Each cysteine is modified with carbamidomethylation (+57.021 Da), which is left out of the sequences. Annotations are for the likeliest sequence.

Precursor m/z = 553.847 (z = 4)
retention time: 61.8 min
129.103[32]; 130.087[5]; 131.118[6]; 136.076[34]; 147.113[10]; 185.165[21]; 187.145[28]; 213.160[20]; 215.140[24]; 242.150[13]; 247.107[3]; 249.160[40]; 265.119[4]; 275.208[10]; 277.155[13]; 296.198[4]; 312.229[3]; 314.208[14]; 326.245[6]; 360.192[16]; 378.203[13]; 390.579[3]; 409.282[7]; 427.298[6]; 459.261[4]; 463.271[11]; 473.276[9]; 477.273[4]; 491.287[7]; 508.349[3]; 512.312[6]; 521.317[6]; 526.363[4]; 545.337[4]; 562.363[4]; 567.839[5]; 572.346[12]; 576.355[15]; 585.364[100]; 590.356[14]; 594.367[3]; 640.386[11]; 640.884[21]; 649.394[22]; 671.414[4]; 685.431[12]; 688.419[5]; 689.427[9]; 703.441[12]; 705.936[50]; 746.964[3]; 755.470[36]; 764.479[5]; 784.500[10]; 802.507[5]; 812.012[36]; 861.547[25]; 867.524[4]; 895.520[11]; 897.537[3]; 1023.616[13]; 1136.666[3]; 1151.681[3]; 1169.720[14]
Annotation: 147.113 (y1 +K); 275.208 (y2 +K); 463.271 (y4 +GM); 576.355 (y5 +L); 1169.720 (y10); 585.364 (y10^2+); 390.579 (y10^3+); 649.394 (y11^2+ +Q); 705.936 (y12^2+ +L); 755.470 (y13^2+ +V); 812.012 (y14^2+ +L); 861.547 (y15^2+ +V); 277.155 (b2 +LY); 378.203 (b3 +T); 491.287 (b4 +L); 590.356 (b5 +V); 703.441 (b6 +L); 802.507 (b7 +V); 129.103 (y1-H2O); 130.087 (y1-NH3); 640.884 (y11-NH3^2+); 746.964 (y13-NH3^2+); 360.192 (b3-H2O); 473.276 (b4-H2O); 572.346 (b5-H2O); 685.431 (b6-H2O); 784.500 (b7-H2O); 249.160 (a2); 562.363 (a5); 185.165 (internal-LV-CO); 187.145 (internal-TL-CO); 213.160 (internal-LV); 215.140 (internal-TL); 242.150 (internal-LQ); 247.107 (internal-YT-H2O); 265.119 (internal-YT); 296.198 (internal-TLV-H2O); 312.229 (internal-VLV); 314.208 (internal-TLV); 326.245 (internal-LVL); 477.273 (internal-YTLV); 136.076 (Imm-Y)
Candidate: LYTLVLVLQPQRVLLGMKK
Conf.: 99%
Competing matches: nothing close
Modified residues: none; Formula: C104H182N26O24S; Theoretical neutral mass: 2211.3541 Da; Matched intensity: 86%; Bond coverage: 12 of 18; Source protein: Oxidized purine nucleoside triphosphate hydrolase (NUDT1, P36639); Protein's organism: Homo sapiens; Neutral mass: 2211.359 Da; Order not fixed by the main ion series: L1-Y2, P10-L14, G16-M17

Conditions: This sample is of Homo sapiens origin. The protease used was trypsin. Precursors were fragmented using HCD.